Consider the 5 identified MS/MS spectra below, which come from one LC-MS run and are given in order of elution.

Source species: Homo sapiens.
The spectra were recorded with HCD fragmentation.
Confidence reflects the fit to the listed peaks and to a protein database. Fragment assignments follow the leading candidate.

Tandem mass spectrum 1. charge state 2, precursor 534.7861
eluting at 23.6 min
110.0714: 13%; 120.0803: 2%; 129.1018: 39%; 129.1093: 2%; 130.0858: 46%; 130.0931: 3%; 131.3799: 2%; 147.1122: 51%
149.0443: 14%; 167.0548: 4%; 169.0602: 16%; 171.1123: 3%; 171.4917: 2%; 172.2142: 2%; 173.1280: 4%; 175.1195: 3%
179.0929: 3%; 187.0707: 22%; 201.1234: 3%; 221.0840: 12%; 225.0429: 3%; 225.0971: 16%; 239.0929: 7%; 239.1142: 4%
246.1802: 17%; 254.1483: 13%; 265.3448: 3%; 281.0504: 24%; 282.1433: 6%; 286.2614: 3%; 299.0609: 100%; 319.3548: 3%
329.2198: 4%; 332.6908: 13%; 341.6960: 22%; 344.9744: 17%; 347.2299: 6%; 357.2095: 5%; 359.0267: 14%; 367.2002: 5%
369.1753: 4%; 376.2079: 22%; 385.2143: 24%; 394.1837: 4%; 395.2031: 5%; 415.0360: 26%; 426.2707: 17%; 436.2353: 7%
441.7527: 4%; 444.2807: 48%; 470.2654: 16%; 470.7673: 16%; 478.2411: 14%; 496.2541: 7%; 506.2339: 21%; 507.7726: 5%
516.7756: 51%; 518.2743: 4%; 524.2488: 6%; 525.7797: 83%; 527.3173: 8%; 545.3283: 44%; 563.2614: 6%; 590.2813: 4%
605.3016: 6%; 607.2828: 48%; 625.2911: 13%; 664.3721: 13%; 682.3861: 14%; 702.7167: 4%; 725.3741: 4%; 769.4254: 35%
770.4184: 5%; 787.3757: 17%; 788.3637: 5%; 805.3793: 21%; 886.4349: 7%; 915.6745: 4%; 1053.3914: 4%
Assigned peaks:
immonium H: 110.07
y1-H2O: 129.10
y1-NH3: 130.09
y1: 147.11
b2-H2O: 169.06
int GL: 171.11
int LS-CO: 173.13
b2: 187.07
int LS: 201.12
int SH: 225.10
int HT: 239.11
y2: 246.18
b3-H2O: 282.14
y3-H2O: 329.22
y6-H2O++: 332.69
y6++: 341.70
y3: 347.23
b4-H2O: 369.18
y7-H2O++: 376.21
y7++: 385.21
int GLSH: 395.20
y4-H2O: 426.27
y8++: 441.75
y4: 444.28
y9++: 470.27
y9++ iso1: 470.77
b5-H2O: 506.23
b5: 524.25
p-H2O++: 525.78
y5-H2O: 527.32
y5: 545.33
b6-H2O: 607.28
b6: 625.29
y6-H2O: 664.37
y6: 682.39
y7: 769.43
b8-H2O: 805.38
Top candidate: EGLSHTPTVK
How sure: very high, 99%

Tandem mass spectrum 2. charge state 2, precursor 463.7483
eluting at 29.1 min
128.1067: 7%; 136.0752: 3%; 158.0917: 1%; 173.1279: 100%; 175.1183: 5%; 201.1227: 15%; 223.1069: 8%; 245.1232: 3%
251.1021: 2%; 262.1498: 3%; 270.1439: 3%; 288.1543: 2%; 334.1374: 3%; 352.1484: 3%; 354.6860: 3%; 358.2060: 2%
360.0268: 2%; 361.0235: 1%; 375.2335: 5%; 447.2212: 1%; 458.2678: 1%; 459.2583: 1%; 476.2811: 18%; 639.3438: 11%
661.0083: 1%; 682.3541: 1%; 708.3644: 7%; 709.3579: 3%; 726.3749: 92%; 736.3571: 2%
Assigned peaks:
immonium Y: 136.08
y1-NH3: 158.09
a2: 173.13
y1: 175.12
b2: 201.12
int SY-CO: 223.11
y2-NH3: 245.12
int SY: 251.10
y2: 262.15
b3-H2O: 270.14
b3: 288.15
int SYT-H2O: 334.14
int SYT: 352.15
y6-H2O++: 354.69
y3-NH3: 358.21
y3: 375.23
y4-H2O: 458.27
y4-NH3: 459.26
y4: 476.28
y5: 639.34
y6-H2O: 708.36
y6: 726.37
Top candidate: SISYTLSR
How sure: very high, 99%

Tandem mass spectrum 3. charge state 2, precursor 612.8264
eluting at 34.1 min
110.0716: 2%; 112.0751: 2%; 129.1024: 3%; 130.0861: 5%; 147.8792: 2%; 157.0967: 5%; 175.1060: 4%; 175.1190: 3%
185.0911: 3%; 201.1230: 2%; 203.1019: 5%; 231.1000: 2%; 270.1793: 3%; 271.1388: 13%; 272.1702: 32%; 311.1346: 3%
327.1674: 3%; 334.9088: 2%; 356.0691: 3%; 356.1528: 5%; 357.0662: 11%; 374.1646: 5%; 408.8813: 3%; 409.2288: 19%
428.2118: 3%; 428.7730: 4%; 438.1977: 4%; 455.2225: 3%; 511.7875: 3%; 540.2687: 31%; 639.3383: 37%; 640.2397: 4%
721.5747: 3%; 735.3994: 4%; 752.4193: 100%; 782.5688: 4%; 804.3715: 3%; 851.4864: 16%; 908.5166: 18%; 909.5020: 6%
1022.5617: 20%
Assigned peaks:
immonium H: 110.07
int GV-CO: 129.10
int GV: 157.10
a2: 175.11
y1: 175.12
b2-H2O: 185.09
b2: 203.10
int GVL: 270.18
int NGV: 271.14
y2: 272.17
b4-H2O: 356.15
b4: 374.16
y3: 409.23
b5-H2O: 455.22
y9++: 511.79
y4: 540.27
y5: 639.34
y6-NH3: 735.40
y6: 752.42
y7: 851.49
y8: 908.52
y9: 1022.56
Top candidate: TTNGVLVMHPR
How sure: very high, 99%

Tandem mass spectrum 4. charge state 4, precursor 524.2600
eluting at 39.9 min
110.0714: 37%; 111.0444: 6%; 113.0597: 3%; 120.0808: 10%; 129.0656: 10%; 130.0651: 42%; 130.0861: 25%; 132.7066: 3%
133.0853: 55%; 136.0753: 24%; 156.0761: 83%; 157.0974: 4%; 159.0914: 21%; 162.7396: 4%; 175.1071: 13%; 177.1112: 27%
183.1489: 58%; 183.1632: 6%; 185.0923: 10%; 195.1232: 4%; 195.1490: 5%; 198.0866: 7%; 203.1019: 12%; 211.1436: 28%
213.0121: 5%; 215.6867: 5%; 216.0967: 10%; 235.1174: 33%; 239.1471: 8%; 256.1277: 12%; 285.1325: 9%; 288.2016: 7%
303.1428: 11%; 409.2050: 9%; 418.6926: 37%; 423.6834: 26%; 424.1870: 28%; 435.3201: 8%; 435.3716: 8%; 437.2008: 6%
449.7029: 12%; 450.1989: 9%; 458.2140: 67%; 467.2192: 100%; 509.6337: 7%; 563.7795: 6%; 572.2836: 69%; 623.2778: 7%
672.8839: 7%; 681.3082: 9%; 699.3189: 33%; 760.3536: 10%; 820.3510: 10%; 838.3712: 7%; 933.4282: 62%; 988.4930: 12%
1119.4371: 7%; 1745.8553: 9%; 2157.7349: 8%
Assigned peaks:
immonium H: 110.07
immonium F: 120.08
immonium Y: 136.08
y1: 156.08
immonium W: 159.09
a2: 175.11
int IP-CO: 183.15
b2-H2O: 185.09
int SQ-H2O: 198.09
b2: 203.10
int IP: 211.14
int SQ: 216.10
int PH: 235.12
b3-H2O: 256.13
y2-H2O: 285.13
y2: 303.14
a4: 409.21
y7++: 418.69
b4: 437.20
y8-H2O++: 458.21
y8++: 467.22
y10++: 572.28
b5: 623.28
y6-H2O: 681.31
y6: 699.32
b7-H2O: 820.35
b7: 838.37
y8: 933.43
Top candidate: TTAYWSQIPLPHGTHTFH
How sure: very high, 99%

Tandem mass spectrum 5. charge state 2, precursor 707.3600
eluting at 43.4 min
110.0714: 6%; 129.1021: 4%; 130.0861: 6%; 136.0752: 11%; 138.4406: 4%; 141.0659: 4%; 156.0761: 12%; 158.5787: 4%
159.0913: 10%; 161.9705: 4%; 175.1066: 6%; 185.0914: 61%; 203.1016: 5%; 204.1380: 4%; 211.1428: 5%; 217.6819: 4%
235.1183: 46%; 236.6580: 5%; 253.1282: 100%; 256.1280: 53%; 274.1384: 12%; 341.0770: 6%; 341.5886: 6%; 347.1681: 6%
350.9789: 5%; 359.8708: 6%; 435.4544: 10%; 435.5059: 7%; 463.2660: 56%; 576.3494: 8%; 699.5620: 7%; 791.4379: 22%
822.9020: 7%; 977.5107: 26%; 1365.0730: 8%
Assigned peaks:
immonium H: 110.07
immonium Y: 136.08
y1: 156.08
immonium W: 159.09
a2: 175.11
b2-H2O: 185.09
b2: 203.10
int IP: 211.14
y2-H2O: 235.12
y2: 253.13
b3-H2O: 256.13
b3: 274.14
y4: 463.27
y5: 576.35
y7: 791.44
y8: 977.51
Top candidate: TTAYWSQIPLPH
How sure: very high, 99%